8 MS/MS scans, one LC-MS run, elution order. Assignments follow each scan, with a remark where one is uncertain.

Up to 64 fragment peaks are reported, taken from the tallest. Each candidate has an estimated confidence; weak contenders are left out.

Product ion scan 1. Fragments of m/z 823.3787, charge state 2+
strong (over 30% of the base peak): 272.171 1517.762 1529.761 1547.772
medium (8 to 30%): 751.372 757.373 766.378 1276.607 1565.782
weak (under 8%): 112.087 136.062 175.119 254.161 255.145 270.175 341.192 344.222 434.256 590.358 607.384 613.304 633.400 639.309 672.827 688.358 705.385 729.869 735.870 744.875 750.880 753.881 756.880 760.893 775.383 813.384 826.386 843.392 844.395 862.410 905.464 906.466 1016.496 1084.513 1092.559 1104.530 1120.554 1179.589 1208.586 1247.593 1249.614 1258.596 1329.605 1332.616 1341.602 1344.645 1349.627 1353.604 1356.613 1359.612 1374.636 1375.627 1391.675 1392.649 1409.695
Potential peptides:
1. [+304.2071]-ERDAEQSSS[+79.9663]PR 98%
Calculated mass: 1644.7429 Da
Share of listed intensity explained: 18%
Bonds covered: 7 of 10
Species: Mus musculus
Peak labels: 272.17 [y2]; 1276.61 [b9-H3PO4]; 175.12 [y1]; 705.39 [b3]; 1120.55 [b7]; 434.26 [b1]; 1092.56 [a7]; 255.15 [y2-NH3]; 905.46 [b5]; 590.36 [b2]; 1016.50 [b6-NH3]; 688.36 [b3-NH3]; 112.09 [imm R-NH3]; 843.39 [y8-H3PO4]; 254.16 [y2-H2O]; 341.19 [y3-H3PO4]

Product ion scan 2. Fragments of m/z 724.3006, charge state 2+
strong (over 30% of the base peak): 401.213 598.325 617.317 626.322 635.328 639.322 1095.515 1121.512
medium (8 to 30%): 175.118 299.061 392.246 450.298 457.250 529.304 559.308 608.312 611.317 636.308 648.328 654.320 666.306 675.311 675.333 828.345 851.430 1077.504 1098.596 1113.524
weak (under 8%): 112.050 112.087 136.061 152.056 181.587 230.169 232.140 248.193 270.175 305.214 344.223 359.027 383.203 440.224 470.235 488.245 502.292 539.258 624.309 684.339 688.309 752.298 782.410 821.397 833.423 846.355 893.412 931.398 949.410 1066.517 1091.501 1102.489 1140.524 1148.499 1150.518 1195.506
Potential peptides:
1. [+304.2071]-SHS[+79.9663]PSS[+79.9663]PER 95%
Calculated mass: 1446.5866 Da
Share of listed intensity explained: 20%
Bonds covered: 5 of 8
Species: Mus musculus
Peak labels: 598.33 [b3-H3PO4]; 401.21 [y3]; 654.32 [y6-H3PO4]; 175.12 [y1]; 675.31 [prec-H3PO4++]; 392.25 [b1]; 529.30 [b2]; 470.24 [y4-H3PO4]; 305.21 [intact tag]; 752.30 [y6]; 949.41 [b6-H3PO4]; 112.09 [imm R-NH3]; 782.41 [b5-H3PO4]; 383.20 [y3-H2O]

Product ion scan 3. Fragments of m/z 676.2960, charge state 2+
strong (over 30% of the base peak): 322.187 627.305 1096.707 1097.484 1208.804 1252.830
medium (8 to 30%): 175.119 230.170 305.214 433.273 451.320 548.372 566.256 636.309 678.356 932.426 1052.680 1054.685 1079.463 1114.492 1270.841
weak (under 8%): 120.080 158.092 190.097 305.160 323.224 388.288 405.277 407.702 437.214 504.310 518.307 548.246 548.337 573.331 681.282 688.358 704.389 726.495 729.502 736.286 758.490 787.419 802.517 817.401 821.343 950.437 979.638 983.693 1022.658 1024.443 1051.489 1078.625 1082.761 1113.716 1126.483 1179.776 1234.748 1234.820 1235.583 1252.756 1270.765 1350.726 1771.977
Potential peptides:
1. [+304.2071]-QAS[+79.9663]DEDFR 99%
Calculated mass: 1350.5778 Da
Share of listed intensity explained: 38%
Bonds covered: 7 of 7
Peak labels: 322.19 [y2]; 627.31 [prec-H3PO4++]; 932.43 [b6-H3PO4]; 175.12 [y1]; 566.26 [y4]; 433.27 [b1]; 305.21 [intact tag]; 688.36 [b4-H3PO4]; 305.16 [y2-NH3]; 120.08 [imm F]; 158.09 [y1-NH3]; 821.34 [y7-H3PO4]; 817.40 [b5-H3PO4]; 437.21 [y3]; 504.31 [b2]; 405.28 [a1]; 681.28 [y5]; 548.25 [y4-H2O]; 573.33 [b3-H3PO4]

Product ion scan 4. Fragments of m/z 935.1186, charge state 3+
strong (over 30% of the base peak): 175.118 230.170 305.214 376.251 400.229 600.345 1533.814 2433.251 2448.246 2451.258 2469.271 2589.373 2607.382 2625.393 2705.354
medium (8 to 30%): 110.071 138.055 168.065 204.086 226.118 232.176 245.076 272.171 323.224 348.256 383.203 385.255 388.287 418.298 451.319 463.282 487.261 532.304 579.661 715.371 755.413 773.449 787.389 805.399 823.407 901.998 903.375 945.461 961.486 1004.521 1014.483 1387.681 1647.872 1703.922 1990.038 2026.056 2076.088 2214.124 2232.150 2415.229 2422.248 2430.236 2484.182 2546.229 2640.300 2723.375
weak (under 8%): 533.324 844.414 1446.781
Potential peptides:
1. [+304.2071]-ASS[+79.9663]SADVGISK[+304.2071]S[+79.9663]TEDLSPQR 80%
2. [+304.2071]-ASSS[+79.9663]ADVGISK[+304.2071]S[+79.9663]TEDLSPQR 15%
Species: Mus musculus
Peak labels for the leading candidate: 600.35 [y5]; 175.12 [y1]; 376.25 [b1]; 305.21 [intact tag]; 1533.81 [y11-H3PO4]; 400.23 [y3]; 715.37 [y6]; 383.20 [y3-NH3]; 902.00 [y14-H3PO4++]; 805.40 [b6-H3PO4]; 945.46 [y8]; 1014.48 [y9-H3PO4]; 487.26 [y4]; 532.30 [b3-H3PO4]; 348.26 [a1]; 463.28 [b2]; 2076.09 [y17-H3PO4]; 1703.92 [y13-H3PO4]; 961.49 [b8-H3PO4]; 903.38 [b6]; 844.41 [y7]; 1446.78 [y10-H3PO4]

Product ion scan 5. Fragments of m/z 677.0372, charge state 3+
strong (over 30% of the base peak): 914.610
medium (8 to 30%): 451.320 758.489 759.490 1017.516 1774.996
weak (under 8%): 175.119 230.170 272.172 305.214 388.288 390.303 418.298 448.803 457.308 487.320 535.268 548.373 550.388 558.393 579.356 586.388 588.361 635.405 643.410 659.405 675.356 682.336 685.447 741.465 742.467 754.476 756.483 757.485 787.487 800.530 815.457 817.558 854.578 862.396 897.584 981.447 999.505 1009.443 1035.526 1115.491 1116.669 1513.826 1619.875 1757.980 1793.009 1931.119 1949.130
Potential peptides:
1. [+304.2071]-LS[+79.9663]VGGDSDPPLK[+304.2071]R 99%
Calculated mass: 2028.0902 Da
Share of listed intensity explained: 55%
Bonds covered: 5 of 12
Species: Mus musculus
Peak labels: 914.61 [y5]; 1017.52 [b8-H3PO4]; 418.30 [b1]; 897.58 [y5-NH3]; 305.21 [intact tag]; 815.46 [b6-H3PO4]; 487.32 [b2-H3PO4]; 586.39 [b3-H3PO4]; 175.12 [y1]; 817.56 [y4]; 1115.49 [b8]; 800.53 [y4-NH3]; 390.30 [a1]; 643.41 [b4-H3PO4]; 1513.83 [y12-H3PO4]; 1116.67 [y7]

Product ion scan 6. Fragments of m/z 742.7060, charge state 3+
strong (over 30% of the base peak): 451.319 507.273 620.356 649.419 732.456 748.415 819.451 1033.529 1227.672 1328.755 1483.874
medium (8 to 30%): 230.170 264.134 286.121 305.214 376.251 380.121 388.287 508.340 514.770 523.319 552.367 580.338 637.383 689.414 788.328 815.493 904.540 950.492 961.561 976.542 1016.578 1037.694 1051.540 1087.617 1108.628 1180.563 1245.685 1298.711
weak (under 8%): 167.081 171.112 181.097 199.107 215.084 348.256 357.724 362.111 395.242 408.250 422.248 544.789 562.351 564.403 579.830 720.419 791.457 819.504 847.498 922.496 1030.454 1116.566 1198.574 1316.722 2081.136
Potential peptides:
1. [+304.2071]-SDLQAMTM[+15.9949]PTT[+79.9663]PTK[+304.2071] 95%
Calculated mass: 2225.0970 Da
Share of listed intensity explained: 53%
Bonds covered: 10 of 13
Species: Mus musculus
Peak labels: 649.42 [y3]; 748.42 [b4]; 732.46 [y4-H3PO4]; 819.45 [b5]; 451.32 [y1]; 620.36 [b3]; 507.27 [b2]; 1033.53 [b7-H2O]; 1051.54 [b7]; 950.49 [b6]; 552.37 [y2]; 305.21 [intact tag]; 514.77 [y6++]; 380.12 [internal-PTT[+79.9663]]; 1180.56 [b8-H2O]; 1198.57 [b8]; 181.10 [internal-PT-H2O]; 922.50 [a6]; 720.42 [a4]; 171.11 [internal-PT-CO]; 362.11 [internal-PTT[+79.9663]-H2O]; 791.46 [a5]; 199.11 [internal-PT]

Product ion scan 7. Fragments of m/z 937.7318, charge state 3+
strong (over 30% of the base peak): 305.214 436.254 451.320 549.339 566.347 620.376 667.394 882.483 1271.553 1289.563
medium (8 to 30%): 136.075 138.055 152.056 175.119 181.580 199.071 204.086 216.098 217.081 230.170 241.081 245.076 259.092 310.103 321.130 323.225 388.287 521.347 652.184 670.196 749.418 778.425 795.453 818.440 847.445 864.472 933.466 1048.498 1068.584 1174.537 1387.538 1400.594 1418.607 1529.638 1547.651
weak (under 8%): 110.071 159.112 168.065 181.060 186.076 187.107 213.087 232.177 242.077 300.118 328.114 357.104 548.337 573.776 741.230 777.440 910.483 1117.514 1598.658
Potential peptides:
1. [+304.2071]-MLAES[+79.9663]DDS[+79.9663]GDEESVSQTDK[+304.2071] 99%
Calculated mass: 2810.1739 Da
Share of listed intensity explained: 61%
Bonds covered: 10 of 18
Species: Mus musculus
Peak labels: 451.32 [y1]; 620.38 [b3]; 882.48 [y5]; 549.34 [b2]; 667.39 [y3]; 566.35 [y2]; 436.25 [b1]; 305.21 [intact tag]; 933.47 [b6-H3PO4]; 1387.54 [b10-H3PO4]; 749.42 [b4]; 795.45 [y4]; 864.47 [y5-H2O]; 1068.58 [y7]; 216.10 [internal-SQ]; 259.09 [internal-EE]; 778.43 [y4-NH3]; 217.08 [internal-ES]; 241.08 [internal-EE-H2O]; 199.07 [internal-ES-H2O]; 1048.50 [b7-H3PO4]; 245.08 [internal-DE]; 818.44 [b5-H3PO4]; 521.35 [a2]; 187.11 [internal-SV]; 159.11 [internal-SV-CO]; 548.34 [y2-H2O]; 777.44 [y4-H2O]

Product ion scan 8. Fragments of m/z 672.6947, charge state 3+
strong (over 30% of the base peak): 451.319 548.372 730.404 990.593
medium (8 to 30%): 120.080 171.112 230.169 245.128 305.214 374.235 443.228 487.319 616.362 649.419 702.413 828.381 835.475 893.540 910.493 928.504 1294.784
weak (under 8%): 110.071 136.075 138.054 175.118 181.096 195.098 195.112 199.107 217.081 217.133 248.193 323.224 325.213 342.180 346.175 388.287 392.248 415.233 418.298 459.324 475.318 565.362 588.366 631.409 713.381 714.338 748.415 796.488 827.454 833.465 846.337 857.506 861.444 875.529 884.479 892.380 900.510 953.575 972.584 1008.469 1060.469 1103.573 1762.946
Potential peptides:
1. [+304.2071]-S[+79.9663]LENPTPPFTPK[+304.2071] 99%
Calculated mass: 2015.0626 Da
Share of listed intensity explained: 71%
Bonds covered: 8 of 11
Species: Mus musculus
Peak labels: 990.59 [y6]; 548.37 [y2]; 730.40 [b4-H3PO4]; 451.32 [y1]; 828.38 [b4]; 616.36 [b3-H3PO4]; 893.54 [y5]; 649.42 [y3]; 305.21 [intact tag]; 487.32 [b2-H3PO4]; 120.08 [imm F]; 928.50 [b6-H3PO4]; 443.23 [internal-TPPF]; 171.11 [internal-PT-CO]; 245.13 [internal-PF]; 714.34 [b3]; 217.13 [internal-PF-CO]; 875.53 [y5-H2O]; 1008.47 [b6-H2O]; 342.18 [internal-PPF]; 796.49 [y4]; 346.18 [internal-PFT]; 631.41 [y3-H2O]; 199.11 [internal-PT]; 181.10 [internal-PT-H2O]; 972.58 [y6-H2O]; 325.21 [y3++]; 827.45 [b5-H3PO4]; 195.11 [internal-PP]

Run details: Sample from Mus musculus. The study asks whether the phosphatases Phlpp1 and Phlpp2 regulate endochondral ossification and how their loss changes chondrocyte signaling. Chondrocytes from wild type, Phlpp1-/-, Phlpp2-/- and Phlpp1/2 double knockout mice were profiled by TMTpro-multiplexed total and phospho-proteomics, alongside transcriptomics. Sample conditions: material: chondrocytes; extract: phosphopeptide enriched (Fe-NTA); fraction: 11. The peptides result from digestion with trypsin. The peptides were measured on Orbitrap Fusion Lumos.